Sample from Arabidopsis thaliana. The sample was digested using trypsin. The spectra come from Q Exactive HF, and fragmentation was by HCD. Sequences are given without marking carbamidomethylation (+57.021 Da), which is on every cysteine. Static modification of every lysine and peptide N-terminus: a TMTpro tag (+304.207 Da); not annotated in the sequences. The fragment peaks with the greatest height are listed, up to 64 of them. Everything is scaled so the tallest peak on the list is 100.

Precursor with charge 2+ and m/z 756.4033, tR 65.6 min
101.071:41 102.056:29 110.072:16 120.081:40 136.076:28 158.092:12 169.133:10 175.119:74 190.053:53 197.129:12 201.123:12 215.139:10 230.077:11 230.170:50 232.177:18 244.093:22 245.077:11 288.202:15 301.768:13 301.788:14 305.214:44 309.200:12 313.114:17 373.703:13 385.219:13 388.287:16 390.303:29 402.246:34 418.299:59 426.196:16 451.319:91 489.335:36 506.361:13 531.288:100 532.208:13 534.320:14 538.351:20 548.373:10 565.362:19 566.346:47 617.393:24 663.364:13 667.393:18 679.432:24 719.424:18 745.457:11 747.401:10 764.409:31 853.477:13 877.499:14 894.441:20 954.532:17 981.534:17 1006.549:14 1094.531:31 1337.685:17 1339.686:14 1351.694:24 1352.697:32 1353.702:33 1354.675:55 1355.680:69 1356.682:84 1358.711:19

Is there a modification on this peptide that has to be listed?
No modifications to list.

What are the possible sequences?
IAETFDENIR (confident)

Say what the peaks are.
102.056 -> immonium E, 120.081 -> immonium F, 158.092 -> y1-NH3+, 175.119 -> y1+, 288.202 -> y2+, 305.214 -> whole tag, 385.219 -> y3-NH3+, 390.303 -> a1+, 402.246 -> y3+, 418.299 -> b1+, 489.335 -> b2+, 531.288 -> y4+, 719.424 -> b4+, 747.401 -> parent-H2O++, 894.441 -> y7+, 1337.685 -> b9+

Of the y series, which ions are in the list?
y1, y2, y3, y4 and y7.

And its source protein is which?
Inactive LRR receptor-like serine/threonine-protein kinase BIR2 (BIR2, Q9LSI9), residues 530 to 539 (other genes whose proteins hold it: 2).